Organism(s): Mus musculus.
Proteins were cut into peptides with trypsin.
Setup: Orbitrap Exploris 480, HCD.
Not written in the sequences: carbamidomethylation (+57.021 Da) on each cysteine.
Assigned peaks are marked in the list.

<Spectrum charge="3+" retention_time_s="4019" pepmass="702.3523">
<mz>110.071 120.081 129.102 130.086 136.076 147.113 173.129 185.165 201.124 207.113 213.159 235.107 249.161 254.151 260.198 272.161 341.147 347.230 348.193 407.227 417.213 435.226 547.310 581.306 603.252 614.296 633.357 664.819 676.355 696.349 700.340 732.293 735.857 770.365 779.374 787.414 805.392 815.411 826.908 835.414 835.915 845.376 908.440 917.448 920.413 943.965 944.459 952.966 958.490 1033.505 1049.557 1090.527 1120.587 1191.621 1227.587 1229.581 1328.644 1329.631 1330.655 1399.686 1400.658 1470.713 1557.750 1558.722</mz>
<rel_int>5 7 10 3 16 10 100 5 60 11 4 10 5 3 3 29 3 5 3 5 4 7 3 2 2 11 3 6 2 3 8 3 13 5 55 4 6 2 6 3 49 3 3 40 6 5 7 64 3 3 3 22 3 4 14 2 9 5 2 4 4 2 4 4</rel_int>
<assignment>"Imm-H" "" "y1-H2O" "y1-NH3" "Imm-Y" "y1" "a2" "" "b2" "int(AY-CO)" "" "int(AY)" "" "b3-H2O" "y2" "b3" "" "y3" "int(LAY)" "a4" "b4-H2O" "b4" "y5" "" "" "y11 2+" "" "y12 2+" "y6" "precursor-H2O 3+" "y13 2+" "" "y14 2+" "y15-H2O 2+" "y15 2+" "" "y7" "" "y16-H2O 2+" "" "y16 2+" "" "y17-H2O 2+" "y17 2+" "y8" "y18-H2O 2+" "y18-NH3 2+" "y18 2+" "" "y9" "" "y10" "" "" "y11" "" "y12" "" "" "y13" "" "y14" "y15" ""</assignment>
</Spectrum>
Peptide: SLAYLSAATHGLDEEAESLK, probability 0.99
PTMs: none
Chemical formula: C91H145N23O34
Theoretical neutral mass: 2104.0324 Da
Precursor error: +1.3 ppm
Share of listed intensity explained: 89%
Bonds covered: 17 of 19
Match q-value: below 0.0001
Taxon: Mus musculus
Likely co-fragmented peptide: IVAATLSDPELFK (2+), giving b2 at 213.159, y5 at 633.357, y9 at 1049.557, y10 at 1120.587, y11 at 1191.621